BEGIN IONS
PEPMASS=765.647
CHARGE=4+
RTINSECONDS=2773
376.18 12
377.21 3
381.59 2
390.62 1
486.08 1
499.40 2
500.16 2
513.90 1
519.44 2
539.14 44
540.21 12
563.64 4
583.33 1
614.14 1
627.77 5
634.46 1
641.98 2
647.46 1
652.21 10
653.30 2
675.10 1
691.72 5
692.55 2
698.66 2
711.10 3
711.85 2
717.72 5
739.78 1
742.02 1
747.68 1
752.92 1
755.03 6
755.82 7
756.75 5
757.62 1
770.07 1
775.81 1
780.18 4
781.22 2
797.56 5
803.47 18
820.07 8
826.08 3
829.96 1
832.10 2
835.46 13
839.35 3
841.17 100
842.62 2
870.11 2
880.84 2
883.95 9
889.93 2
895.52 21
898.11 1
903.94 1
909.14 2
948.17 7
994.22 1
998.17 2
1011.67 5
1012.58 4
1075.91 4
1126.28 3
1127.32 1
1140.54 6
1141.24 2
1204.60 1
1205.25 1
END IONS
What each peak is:
y1 376.18
y1+i 377.21
y2 539.14
y2+i 540.21
y3 652.21
y3+i 653.30
b10(2+) 755.82
y4 780.18
y4+i 781.22
y11(2+) 839.35
b18(3+) 841.17
b12(2+) 883.95
b15(2+) 1075.91
b7 1126.28
b7+i 1127.32
b16(2+) 1140.54
Assignment: [TMT6plex]-QQQQQQQQQQQQQQQEQLYK[TMT6plex]
Match probability: 0.99
Formula: C122[13C]8H209N39[15N]2O44 | Theoretical neutral mass: 3058.5586 Da | Share of listed intensity explained: 56% | Neutral mass: 3058.559 Da | Residues whose order the peaks leave open: Q1-Q7

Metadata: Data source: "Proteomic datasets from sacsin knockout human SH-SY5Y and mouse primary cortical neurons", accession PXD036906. Sample: Mus musculus. Digestion protease: trypsin. Fragmentation = CID. The fragment scans are low resolution (about ±0.5 m/z).